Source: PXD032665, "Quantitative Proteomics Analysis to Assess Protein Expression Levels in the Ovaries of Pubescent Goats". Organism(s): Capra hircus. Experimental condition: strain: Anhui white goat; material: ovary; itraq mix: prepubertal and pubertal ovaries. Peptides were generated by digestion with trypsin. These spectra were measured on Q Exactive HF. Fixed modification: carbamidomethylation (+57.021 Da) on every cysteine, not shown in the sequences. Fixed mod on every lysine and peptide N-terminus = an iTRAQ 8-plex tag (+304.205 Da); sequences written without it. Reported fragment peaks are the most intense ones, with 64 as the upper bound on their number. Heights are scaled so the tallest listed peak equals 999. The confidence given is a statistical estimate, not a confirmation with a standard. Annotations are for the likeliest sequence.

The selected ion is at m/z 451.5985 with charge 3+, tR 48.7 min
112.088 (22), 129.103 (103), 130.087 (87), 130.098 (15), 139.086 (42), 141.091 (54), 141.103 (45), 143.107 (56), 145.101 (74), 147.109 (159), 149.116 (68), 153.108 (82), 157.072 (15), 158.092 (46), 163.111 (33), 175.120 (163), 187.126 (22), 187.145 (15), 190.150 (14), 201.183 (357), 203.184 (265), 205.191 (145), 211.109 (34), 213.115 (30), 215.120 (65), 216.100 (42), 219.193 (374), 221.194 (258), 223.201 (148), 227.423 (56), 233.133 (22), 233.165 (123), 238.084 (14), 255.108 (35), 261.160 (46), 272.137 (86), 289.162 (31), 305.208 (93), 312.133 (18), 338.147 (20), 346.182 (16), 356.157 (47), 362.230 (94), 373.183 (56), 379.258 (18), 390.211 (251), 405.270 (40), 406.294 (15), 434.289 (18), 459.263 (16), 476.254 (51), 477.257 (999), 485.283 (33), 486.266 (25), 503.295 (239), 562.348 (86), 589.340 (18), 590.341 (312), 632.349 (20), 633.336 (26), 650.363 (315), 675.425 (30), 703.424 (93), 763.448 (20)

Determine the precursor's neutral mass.
Computed: 1351.774 Da. Method: (m/z − 1.00728) × 3.

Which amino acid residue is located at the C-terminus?
Arginine (R)

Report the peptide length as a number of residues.
9 amino acid residues.

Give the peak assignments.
[(112.088, "immonium R-NH3"), (158.092, "y1-NH3"), (175.120, "y1"), (216.100, "int(TN)"), (233.165, "int(LF-CO)"), (261.160, "int(LF)"), (272.137, "y2-NH3"), (289.162, "y2"), (362.230, "b1"), (373.183, "y3-NH3"), (390.211, "y3"), (476.254, "int(FLTN)"), (477.257, "b2"), (485.283, "y4-H2O"), (486.266, "y4-NH3"), (503.295, "y4"), (562.348, "a3"), (590.341, "b3"), (632.349, "y5-H2O"), (633.336, "y5-NH3"), (650.363, "y5"), (703.424, "b4"), (763.448, "y6")]

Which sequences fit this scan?
GDLLFLTNR - high, 99%

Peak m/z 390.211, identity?
The signal at m/z 390.211 is annotated y3: the last 3 residues (TNR), charge 1+.

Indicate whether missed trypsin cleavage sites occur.
Missed cleavages: none.